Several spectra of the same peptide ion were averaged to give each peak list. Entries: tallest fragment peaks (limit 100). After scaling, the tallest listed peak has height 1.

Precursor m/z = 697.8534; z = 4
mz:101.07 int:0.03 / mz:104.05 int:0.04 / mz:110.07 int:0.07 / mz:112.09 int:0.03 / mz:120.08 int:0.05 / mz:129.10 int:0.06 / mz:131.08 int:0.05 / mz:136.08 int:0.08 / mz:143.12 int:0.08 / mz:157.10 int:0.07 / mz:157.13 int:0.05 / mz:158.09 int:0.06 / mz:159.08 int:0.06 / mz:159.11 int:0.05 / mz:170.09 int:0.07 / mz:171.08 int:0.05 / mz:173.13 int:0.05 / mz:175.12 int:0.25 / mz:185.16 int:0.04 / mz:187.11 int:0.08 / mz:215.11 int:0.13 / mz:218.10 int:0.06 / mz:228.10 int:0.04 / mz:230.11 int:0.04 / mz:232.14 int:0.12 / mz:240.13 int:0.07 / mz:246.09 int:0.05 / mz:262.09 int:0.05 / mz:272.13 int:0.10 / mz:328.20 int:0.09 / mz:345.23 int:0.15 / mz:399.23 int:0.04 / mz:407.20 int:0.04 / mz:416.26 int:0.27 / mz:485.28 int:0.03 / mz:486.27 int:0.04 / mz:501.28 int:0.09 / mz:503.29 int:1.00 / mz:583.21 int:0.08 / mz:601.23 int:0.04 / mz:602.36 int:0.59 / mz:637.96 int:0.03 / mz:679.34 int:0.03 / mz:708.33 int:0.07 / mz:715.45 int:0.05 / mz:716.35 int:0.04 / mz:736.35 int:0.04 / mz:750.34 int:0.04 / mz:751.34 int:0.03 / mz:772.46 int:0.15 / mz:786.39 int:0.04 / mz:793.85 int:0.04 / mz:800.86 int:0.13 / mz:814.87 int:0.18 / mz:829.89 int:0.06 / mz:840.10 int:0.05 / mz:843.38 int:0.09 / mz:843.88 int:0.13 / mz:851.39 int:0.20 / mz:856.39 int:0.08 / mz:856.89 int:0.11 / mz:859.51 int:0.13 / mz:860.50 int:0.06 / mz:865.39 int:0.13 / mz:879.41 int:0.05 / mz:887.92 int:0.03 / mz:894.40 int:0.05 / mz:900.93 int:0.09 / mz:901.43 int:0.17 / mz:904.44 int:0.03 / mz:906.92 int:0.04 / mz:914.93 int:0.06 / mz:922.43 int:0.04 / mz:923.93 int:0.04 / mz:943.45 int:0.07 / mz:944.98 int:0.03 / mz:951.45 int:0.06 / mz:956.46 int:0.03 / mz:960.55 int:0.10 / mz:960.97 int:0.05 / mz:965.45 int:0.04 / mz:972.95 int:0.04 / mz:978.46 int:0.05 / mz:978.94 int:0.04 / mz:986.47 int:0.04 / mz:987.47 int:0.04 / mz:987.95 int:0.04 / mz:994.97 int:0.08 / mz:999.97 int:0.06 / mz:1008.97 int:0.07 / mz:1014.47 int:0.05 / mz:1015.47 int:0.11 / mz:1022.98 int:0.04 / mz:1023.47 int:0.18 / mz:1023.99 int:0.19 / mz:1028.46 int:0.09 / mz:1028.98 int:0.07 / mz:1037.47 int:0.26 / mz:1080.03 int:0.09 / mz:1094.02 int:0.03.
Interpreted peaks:
503.29: y5
602.36: y6
416.26: y4
175.12: y1
772.46: y8
345.23: y3
215.11: y2-NH3
232.14: y2
272.13: b3
960.55: y10
328.20: y3-NH3
136.08: Y immonium
157.10: b2
158.09: y1-NH3
129.10: a2
715.45: y7
120.08: F immonium
399.23: y4-NH3
486.27: y5-NH3
112.09: R-NH3 immonium
485.28: y5-H2O
Top hit: VGDYTVAIGNPFGLGETVTSGIVSALGR with a potassium ion in place of a proton (+37.956 Da); the site is not settled
Confidence in the match: 90%
From protein: Periplasmic serine endoprotease DegP (degP, P0C0V0)
Protein's organism: Escherichia coli

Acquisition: Derived from Escherichia coli. Fragmentation = HCD.